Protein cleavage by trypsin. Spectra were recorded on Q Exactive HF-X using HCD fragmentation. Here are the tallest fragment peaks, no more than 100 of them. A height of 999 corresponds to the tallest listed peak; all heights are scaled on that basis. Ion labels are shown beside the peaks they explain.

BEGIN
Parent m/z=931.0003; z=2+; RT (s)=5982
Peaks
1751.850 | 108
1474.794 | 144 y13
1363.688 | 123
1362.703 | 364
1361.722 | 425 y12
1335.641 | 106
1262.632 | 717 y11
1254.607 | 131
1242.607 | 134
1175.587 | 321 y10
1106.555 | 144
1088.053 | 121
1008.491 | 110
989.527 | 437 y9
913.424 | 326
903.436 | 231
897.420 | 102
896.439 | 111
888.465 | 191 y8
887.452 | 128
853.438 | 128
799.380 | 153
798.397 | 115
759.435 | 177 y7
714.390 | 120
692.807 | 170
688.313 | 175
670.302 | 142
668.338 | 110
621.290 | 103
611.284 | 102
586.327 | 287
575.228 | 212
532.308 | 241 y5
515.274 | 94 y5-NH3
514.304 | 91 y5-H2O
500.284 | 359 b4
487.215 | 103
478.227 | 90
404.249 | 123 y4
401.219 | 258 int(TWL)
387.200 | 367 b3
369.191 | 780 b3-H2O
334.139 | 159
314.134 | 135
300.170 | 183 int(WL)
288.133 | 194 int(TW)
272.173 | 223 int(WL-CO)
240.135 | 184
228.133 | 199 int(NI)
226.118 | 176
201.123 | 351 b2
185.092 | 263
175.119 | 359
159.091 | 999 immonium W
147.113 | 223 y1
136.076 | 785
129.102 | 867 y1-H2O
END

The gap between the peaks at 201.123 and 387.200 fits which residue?
The residue matching the gap of 186.077 is tryptophan (W), residue mass 186.079.

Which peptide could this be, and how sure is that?
1. VTWLVSWTENIQGSIK (0.99)

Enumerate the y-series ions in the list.
y1, y4, y5, y7, y8, y9, y10, y11, y12 and y13.

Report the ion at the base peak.
For m/z 159.091, the assignment is immonium W: the immonium ion of tryptophan.

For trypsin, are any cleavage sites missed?
There are none.